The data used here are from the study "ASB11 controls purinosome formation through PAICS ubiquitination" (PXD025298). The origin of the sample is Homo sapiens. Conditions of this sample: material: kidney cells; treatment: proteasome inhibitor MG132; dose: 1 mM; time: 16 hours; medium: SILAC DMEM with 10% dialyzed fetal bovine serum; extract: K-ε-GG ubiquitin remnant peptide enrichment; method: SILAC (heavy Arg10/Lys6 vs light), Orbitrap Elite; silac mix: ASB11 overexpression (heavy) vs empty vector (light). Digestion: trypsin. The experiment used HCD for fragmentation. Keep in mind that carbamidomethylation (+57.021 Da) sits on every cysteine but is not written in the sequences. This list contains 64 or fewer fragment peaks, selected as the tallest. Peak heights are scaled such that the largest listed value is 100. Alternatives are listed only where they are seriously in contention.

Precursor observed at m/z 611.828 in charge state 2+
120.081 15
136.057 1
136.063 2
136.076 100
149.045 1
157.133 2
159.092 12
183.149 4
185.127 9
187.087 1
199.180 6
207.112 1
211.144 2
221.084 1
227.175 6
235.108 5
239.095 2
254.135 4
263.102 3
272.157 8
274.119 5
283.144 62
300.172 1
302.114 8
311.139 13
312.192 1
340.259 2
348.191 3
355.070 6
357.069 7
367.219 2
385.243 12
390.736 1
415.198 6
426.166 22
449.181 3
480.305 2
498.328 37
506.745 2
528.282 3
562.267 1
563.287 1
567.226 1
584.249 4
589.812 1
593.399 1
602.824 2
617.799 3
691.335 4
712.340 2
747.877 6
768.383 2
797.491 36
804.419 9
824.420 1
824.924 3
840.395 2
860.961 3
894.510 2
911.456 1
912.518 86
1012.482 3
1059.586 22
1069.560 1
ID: YFDWILISR[+10.0083]
Certainty: near certain, 99%
Modified residues: a heavy SILAC label on R9; Chemical formula: C54[13C]6H85N9[15N]4O14; Backbone bonds with an ion: 7 of 8; Organism: Homo sapiens; Order not fixed by the main ion series: W4-I5
Peaks accounted for: Imm-Y at 136.076, y7 at 912.518, a2 at 283.144, y4 at 498.328, y6 at 797.491, b3 at 426.166, y8 at 1059.586, Imm-F at 120.081, b2 at 311.139, Imm-W at 159.092, y3 at 385.243, y1 at 185.127, y2 at 272.157, int. DW at 302.114, int. DWI at 415.198, int. IL-CO at 199.180, int. IL at 227.175, int. FD-CO at 235.108, int. DW-CO at 274.119, int. FDW at 449.181, int. DWIL at 528.282, int. FD at 263.102, y7-H2O at 894.510, precursor-H2O^2 at 602.824, int. ILI at 340.259, int. FDWI at 562.267, int. WI at 300.172, y5-H2O at 593.399, y6-NH3^2 at 390.736